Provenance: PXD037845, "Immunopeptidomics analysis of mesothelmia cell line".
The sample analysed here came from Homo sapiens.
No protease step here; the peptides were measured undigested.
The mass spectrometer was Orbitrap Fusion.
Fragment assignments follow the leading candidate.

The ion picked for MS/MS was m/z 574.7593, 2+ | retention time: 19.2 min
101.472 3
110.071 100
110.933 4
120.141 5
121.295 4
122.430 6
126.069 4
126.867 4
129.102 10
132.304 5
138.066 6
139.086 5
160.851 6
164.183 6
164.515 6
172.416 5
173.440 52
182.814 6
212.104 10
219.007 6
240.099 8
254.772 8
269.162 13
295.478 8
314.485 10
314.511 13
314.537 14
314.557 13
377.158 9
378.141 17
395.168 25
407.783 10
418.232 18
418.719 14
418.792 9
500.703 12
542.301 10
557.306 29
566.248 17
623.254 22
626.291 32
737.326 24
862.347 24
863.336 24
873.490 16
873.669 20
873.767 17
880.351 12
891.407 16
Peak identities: {"y2": 269.162, "y6": 626.291, "y8": 891.407, "b3": 395.168, "b8": 880.351, "y7-NH3": 737.326, "b2-H2O": 240.099, "b3-H2O": 377.158, "b3-NH3": 378.141, "b8-H2O": 862.347, "b8-NH3": 863.336, "b9-NH3^2": 500.703, "precursor-NH3^2": 566.248, "H immonium": 110.071}
Best match: QEHQGGENHL 0.90
Formula: C46H69N17O18; Precursor mass error: +3.0 ppm; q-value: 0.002; Species: Homo sapiens; Precursor neutral mass: 1147.504 Da